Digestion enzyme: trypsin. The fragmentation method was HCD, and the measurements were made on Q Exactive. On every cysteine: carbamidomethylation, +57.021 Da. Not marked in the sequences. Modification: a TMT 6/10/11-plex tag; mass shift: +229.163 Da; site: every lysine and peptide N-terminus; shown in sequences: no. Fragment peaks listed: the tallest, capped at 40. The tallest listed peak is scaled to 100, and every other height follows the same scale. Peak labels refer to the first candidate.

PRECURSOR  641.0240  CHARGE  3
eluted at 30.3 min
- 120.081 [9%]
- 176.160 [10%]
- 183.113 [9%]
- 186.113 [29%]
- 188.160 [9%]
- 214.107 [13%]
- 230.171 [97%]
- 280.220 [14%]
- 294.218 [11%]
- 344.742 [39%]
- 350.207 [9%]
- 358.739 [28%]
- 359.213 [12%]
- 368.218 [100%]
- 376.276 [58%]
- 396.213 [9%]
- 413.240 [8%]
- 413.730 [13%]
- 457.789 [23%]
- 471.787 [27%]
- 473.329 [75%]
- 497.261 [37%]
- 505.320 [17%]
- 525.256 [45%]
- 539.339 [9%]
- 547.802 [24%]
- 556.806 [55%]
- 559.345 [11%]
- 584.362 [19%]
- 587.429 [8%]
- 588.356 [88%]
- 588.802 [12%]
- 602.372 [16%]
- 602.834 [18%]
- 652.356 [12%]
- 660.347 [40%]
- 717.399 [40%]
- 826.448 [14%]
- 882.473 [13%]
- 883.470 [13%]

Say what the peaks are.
{"Imm-F": 120.08, "cleaved tag": 230.17, "b1²⁺": 294.22, "b2²⁺": 358.74, "y1": 376.28, "b4²⁺": 471.79, "y2": 473.33, "y3-H2O": 584.36, "b1": 587.43, "y3": 602.37, "b6²⁺": 602.83, "b7²⁺": 660.35, "y4": 717.40}

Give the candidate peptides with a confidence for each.
KEPEFDDEPK
Estimated probability: 99%

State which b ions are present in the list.
b1, b2, b4, b6 and b7.

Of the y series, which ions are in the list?
y1, y2, y3 and y4.